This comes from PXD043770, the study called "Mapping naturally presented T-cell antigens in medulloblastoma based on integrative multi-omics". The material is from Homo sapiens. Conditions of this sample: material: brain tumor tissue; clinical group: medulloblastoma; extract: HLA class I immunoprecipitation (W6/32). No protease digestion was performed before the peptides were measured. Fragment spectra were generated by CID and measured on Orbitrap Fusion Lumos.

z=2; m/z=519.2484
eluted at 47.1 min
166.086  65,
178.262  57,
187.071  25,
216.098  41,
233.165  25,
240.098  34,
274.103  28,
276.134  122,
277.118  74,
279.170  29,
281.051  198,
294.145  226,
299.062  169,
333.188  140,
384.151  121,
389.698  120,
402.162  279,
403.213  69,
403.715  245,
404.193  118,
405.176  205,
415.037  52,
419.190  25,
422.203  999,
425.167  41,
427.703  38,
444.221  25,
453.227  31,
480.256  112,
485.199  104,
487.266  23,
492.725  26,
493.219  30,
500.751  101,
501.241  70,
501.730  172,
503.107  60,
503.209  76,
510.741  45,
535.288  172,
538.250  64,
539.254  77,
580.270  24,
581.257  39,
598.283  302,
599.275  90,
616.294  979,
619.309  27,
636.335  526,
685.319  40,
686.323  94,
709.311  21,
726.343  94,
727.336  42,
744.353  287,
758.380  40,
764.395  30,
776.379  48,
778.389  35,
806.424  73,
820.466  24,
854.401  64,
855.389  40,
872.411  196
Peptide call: GESQTLQQF [very strong]
Modified residues: none
Error: -0.3 ppm
Bond coverage: 7 of 8
Source protein: Spectrin alpha chain, non-erythrocytic 1 (SPTAN1, Q13813)
Labelled peaks: {"y3+": 422.203, "b6+": 616.294, "y5+": 636.335, "b6-H2O+": 598.283, "b7+": 744.353, "b4+": 402.162, "y2+": 294.145, "y3-NH3+": 405.176, "b8+": 872.411, "y4+": 535.288, "y2-H2O+": 276.134, "b4-H2O+": 384.151, "y3-H2O+": 404.193, "b5-H2O+": 485.199, "b7-H2O+": 726.343, "b5+": 503.209, "y2-NH3+": 277.118, "y1+": 166.086, "b8-H2O+": 854.401, "internal SQ": 216.098, "b8-NH3+": 855.389, "y6+": 764.395, "b3+": 274.103, "y5-NH3+": 619.309, "b2+": 187.071}